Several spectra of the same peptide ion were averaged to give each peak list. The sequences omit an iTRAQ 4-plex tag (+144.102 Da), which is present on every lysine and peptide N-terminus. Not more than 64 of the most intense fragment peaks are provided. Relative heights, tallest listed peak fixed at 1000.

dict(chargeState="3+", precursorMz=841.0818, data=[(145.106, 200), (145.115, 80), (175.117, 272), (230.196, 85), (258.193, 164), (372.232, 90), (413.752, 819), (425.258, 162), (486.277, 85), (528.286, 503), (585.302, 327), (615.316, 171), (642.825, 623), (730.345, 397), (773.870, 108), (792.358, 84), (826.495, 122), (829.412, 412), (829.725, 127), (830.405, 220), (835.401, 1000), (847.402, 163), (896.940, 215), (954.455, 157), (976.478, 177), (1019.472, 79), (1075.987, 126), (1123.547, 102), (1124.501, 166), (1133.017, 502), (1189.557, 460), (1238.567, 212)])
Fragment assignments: 175.117: y1 +R; 425.258: y3 +HI; 826.495: y5 +KE; 413.752: y5²⁺; 528.286: y7²⁺ +ND; 585.302: y8²⁺ +N; 258.193: b1 +I; 372.232: b2 +N; 486.277: b3 +N; 615.316: b4 +E; 730.345: b5 +D; 829.412: b6 +V; 976.478: b7 +F; 1123.547: b8 +F; 1238.567: b9 +D; 230.196: a1; 835.401: precursor-NH3³⁺; 145.106: intact tag; 830.405: b6 iso1
Rank 1: INNEDVFFDNNNDKEHIR (99%)
Modifications: only the fixed ones
Calculated monoisotopic mass: 2520.2237 Da
Explained intensity: 66%
Order not fixed by the main ion series: N12-D13, K14-E15, H16-I17

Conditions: The sample analysed here came from Plasmodium falciparum. Fragmentation mode: HCD.